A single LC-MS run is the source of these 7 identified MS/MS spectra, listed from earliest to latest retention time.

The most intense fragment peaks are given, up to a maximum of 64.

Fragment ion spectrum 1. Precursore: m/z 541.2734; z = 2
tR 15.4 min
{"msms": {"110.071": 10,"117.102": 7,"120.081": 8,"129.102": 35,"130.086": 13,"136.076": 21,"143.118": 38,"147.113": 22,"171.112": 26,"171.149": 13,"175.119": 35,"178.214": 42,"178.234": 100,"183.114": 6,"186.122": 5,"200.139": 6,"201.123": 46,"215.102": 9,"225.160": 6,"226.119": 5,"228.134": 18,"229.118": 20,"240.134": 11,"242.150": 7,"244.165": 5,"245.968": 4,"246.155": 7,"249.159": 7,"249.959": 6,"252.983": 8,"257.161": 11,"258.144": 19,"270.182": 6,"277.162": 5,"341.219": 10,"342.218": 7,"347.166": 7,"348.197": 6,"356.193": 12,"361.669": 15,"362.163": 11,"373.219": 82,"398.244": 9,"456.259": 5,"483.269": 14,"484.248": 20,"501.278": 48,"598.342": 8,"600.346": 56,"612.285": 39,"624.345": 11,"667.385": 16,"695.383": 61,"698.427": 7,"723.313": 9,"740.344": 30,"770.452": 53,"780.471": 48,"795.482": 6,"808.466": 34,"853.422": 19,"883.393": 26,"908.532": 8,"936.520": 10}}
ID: DIIQAGHGDR (confident)
Error: +0.9 ppm
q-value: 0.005
Observed mass: 1080.532 Da
Fragment ions:
mz,ion
110.07,H immonium
175.12,y1
201.12,a2
229.12,b2
347.17,y3
361.67,y7-H2O(2+)
362.16,y7-NH3(2+)
612.29,y6
723.31,y7-NH3
740.34,y7
853.42,y8

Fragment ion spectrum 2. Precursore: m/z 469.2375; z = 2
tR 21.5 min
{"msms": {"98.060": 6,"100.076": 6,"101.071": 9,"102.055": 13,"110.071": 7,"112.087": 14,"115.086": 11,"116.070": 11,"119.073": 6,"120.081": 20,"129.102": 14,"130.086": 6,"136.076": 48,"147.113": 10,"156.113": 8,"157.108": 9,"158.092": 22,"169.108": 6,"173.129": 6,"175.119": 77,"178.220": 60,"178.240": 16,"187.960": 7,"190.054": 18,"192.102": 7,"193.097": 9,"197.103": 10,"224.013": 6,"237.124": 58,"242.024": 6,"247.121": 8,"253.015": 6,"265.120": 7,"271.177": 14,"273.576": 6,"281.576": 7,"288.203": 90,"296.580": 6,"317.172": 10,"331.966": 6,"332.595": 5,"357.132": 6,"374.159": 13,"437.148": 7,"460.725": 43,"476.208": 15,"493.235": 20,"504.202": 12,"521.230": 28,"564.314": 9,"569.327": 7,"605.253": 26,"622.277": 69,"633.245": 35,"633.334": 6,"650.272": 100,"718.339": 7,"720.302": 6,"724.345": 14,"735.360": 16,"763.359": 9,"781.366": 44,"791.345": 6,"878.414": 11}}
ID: RGC(cam)FEIR (confident)
Error: +0.5 ppm
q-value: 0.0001
Observed mass: 936.460 Da
Fragment ions:
mz,ion
102.06,E immonium
112.09,R-NH3 immonium
120.08,F immonium
157.11,y1-H2O
158.09,y1-NH3
175.12,y1
197.10,b2-NH3
271.18,y2-NH3
288.20,y2
357.13,b3-NH3
374.16,b3
437.15,C(cam)FE internal
460.73,precursor-NH3(2+)
493.24,a4
504.20,b4-NH3
521.23,b4
564.31,y4
622.28,a5
633.25,b5-NH3
650.27,b5
724.35,y5
735.36,a6
763.36,b6
781.37,y6

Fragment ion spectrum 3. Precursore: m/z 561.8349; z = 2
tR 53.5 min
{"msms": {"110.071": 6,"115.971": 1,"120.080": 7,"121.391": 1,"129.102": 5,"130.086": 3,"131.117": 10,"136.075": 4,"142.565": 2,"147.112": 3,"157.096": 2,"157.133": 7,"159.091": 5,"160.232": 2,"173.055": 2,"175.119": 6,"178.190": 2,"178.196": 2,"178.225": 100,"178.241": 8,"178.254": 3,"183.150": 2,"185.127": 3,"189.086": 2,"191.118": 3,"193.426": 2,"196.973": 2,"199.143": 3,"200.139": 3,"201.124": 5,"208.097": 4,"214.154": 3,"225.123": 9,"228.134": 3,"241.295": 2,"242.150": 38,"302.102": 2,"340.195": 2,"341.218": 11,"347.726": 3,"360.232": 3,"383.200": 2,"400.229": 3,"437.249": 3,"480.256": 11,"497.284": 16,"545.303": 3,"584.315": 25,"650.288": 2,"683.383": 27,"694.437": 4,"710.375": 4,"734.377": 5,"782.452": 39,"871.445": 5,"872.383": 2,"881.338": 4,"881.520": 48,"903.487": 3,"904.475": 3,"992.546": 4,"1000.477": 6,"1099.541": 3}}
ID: IQVVVSPPGAR (confident)
Error: -0.4 ppm
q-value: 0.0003
Observed mass: 1121.655 Da
Fragment ions:
mz,ion
175.12,y1
199.14,VV internal
200.14,QV-CO internal
214.15,a2
225.12,b2-NH3
228.13,QV internal
242.15,b2
341.22,b3
383.20,y4-NH3
400.23,y4
480.26,y5-NH3
497.28,y5
584.32,y6
683.38,y7
782.45,y8
881.52,y9
992.55,y10-NH3

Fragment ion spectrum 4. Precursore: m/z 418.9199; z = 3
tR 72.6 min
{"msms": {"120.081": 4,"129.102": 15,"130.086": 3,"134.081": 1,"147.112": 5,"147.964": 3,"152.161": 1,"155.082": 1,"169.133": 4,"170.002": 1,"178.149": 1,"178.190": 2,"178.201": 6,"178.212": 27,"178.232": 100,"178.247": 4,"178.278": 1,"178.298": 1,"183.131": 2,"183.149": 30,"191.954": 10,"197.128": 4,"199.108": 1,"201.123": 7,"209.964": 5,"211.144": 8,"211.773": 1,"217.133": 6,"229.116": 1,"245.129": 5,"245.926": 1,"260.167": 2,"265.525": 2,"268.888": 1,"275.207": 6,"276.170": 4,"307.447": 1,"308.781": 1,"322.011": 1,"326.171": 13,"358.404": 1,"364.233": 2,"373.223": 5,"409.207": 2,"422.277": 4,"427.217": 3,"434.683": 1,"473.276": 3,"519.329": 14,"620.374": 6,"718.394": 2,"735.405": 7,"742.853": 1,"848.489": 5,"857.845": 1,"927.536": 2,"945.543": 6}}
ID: VPLPLDTPFKK (confident)
Error: -0.4 ppm
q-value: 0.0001
Observed mass: 1253.738 Da
Fragment ions:
mz,ion
120.08,F immonium
129.10,y1-H2O
130.09,y1-NH3
147.11,y1
169.13,a2
197.13,b2
260.17,y4(2+)
275.21,y2
326.17,PLD internal
373.22,PFK internal
422.28,y3
427.22,PLDT internal
473.28,y8(2+)
519.33,y4
620.37,y5
735.41,y6
848.49,y7
927.54,y8-H2O
945.54,y8

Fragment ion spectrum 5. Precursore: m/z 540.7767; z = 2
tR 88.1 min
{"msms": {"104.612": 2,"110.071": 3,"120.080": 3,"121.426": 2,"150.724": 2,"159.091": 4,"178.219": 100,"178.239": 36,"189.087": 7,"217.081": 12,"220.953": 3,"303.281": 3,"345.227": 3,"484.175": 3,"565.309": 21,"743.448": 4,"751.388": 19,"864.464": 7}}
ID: SELWGYLGR (confident)
Error: -1.1 ppm
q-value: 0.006
Observed mass: 1079.539 Da
Fragment ions:
mz,ion
159.09,W immonium
189.09,a2
217.08,b2
345.23,y3
565.31,y5
751.39,y6
864.46,y7

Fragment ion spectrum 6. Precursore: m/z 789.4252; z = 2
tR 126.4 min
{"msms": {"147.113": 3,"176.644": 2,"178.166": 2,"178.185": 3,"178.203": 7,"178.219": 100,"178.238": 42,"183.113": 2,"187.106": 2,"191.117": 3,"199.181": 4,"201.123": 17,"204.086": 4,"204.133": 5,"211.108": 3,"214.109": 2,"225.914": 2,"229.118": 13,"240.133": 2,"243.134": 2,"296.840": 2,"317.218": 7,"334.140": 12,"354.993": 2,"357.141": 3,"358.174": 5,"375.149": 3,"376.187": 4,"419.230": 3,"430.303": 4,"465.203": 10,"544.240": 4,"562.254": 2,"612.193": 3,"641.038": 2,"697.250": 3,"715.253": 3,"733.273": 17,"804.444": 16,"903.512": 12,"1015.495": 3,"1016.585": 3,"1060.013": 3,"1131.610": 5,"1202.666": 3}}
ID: EVFADIVSASEILGK (confident)
Error: +0.6 ppm
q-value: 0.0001
Observed mass: 1576.836 Da
Fragment ions:
mz,ion
147.11,y1
187.11,y2-NH3
201.12,a2
204.13,y2
211.11,b2-H2O
229.12,b2
317.22,y3
334.14,FAD internal
358.17,b3-H2O
375.15,SASE internal
376.19,b3
430.30,y4
544.24,b5-H2O
562.25,b5
804.44,y8
903.51,y9
1016.59,y10
1131.61,y11
1202.67,y12

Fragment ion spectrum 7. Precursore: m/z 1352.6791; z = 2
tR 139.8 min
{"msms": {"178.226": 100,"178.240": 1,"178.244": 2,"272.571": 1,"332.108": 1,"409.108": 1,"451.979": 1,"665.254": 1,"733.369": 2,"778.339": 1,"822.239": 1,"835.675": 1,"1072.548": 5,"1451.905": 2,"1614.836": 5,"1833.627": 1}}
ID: SDEFWLIQAPLGQFPEIEENTLK (probable)
Error: +0.2 ppm
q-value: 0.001
Observed mass: 2703.344 Da
Fragment ions:
mz,ion
332.11,b3
665.25,b5
733.37,y6
778.34,b6
1072.55,y9
1614.84,y14

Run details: Species sampled: Arabidopsis thaliana. The study asks whether the Arabidopsis histone chaperone ASF1 works with the HIRA (H3.3) or CAF-1 (H3.1) deposition pathway. Immunoprecipitation-mass spectrometry of tagged ASF1A and ASF1B from inflorescences identified interacting proteins, alongside genetic, chromatin and transcriptomic analyses of asf1 mutants. Experimental condition: strain: Col-0; method: IP-MS, 140 min gradient, Orbitrap. The proteins underwent trypsin digestion. The method of fragmentation was HCD.